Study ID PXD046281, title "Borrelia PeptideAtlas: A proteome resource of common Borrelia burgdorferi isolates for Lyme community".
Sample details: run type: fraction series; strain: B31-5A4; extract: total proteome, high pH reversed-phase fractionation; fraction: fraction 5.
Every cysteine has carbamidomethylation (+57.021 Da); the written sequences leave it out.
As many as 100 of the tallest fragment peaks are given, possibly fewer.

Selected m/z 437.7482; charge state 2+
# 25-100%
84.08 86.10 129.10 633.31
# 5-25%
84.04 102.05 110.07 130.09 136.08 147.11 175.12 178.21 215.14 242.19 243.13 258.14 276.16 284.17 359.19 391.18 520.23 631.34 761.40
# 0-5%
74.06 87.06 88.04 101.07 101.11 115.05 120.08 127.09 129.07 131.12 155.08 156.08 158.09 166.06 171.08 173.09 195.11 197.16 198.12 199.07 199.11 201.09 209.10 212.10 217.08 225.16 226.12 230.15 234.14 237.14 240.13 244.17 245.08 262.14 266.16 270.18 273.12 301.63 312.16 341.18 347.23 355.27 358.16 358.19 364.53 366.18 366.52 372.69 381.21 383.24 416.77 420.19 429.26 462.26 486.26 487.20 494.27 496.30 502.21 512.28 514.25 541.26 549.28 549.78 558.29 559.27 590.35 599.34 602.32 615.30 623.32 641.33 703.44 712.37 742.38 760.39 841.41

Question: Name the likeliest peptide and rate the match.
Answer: LKLEN[Deamidated]EK
Probability: 99%
Next best: none

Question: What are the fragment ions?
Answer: 84.04 imm E-18, 84.08 imm K-17, 86.10 imm L/I, 101.11 imm K, 102.05 imm E, 129.10 y1-18, 130.09 y1-17, 147.11 y1, 225.16 b2-17, 234.14 b4-17^2+, 242.19 b2, 258.14 y2-18, 276.16 y2, 355.27 b3, 358.16 LEN[Deamidated] internal, 372.69 y6-17^2+, 381.21 y6^2+, 391.18 y3, 486.26 KLEN[Deamidated] internal, 487.20 LEN[Deamidated]E internal, 502.21 y4-18, 520.23 y4, 599.34 b5, 615.30 y5-18, 633.31 y5, 761.40 y6